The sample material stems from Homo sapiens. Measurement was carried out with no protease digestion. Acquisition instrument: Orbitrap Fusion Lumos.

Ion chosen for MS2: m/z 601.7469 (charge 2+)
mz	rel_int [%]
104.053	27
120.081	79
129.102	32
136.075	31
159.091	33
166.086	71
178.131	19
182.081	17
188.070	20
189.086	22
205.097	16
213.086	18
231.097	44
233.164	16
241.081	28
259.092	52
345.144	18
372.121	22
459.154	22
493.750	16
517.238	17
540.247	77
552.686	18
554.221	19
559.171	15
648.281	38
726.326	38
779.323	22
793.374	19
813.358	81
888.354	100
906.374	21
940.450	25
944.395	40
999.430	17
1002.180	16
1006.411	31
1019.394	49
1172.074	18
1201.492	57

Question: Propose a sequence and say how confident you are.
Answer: EEMSWKDMF, very high

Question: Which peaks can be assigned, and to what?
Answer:
mz,ion
104.053,immonium M
120.081,immonium F
159.091,immonium W
166.086,y1
231.097,a2
241.081,b2-H2O
259.092,b2
372.121,b3-H2O
459.154,b4-H2O
517.238,SWKD internal
540.247,y4
726.326,y5
813.358,y6
888.354,b7-H2O
944.395,y7
1019.394,b8-H2O

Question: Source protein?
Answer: BRISC and BRCA1-A complex member 1 (BABAM1, Q9NWV8), residues 257 to 265.

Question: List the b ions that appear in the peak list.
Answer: b2.